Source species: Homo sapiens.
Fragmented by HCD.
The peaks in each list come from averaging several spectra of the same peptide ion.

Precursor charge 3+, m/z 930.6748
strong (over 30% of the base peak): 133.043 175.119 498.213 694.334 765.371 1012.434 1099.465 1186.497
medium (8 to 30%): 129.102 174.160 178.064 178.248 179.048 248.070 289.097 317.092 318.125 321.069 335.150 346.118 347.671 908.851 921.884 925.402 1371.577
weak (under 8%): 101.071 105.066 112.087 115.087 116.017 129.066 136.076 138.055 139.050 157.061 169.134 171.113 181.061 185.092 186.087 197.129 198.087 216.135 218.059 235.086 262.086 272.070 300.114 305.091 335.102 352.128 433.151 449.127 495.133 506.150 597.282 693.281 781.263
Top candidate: SSC[Carbamidomethyl]C[Carbamidomethyl]GQTSC[Carbamidomethyl]GSSC[Carbamidomethyl]GQSSSC[Carbamidomethyl]APVYC[Carbamidomethyl]R
Confidence: 99%
Mods: carbamidomethylation on C3, carbamidomethylation on C4, carbamidomethylation on C9, carbamidomethylation on C13, carbamidomethylation on C19 and carbamidomethylation on C24 | Molecular formula: C102H164N36O44S6 | Monoisotopic mass: 2789.0026 Da | Intensity explained: 74% | Order taken from the database: S1-C3, G5-T7, S8-C13, G14-Q15
Identified fragments:
  175.119 y1
  335.150 y2
  498.213 y3
  597.282 y4
  694.334 y5
  347.671 y5(2+)
  765.371 y6
  925.402 y7
  1012.434 y8
  1099.465 y9
  1186.497 y10
  1371.577 y12
  335.102 b3
  495.133 b4
  781.263 b7
  318.125 y2-NH3
  157.061 b2-H2O
  317.092 b3-H2O
  169.134 internal PV-CO
  186.087 internal GQ
  197.129 internal PV
  218.059 internal C[Carbamidomethyl]G
  248.070 internal SC[Carbamidomethyl]
  305.091 internal SC[Carbamidomethyl]G
  321.069 internal C[Carbamidomethyl]C[Carbamidomethyl]
  346.118 internal C[Carbamidomethyl]GQ
  433.151 internal SC[Carbamidomethyl]GQ
  506.150 internal C[Carbamidomethyl]C[Carbamidomethyl]GQ
  101.071 imm Q
  112.087 imm R-NH3
  133.043 imm C(cam)
  136.076 imm Y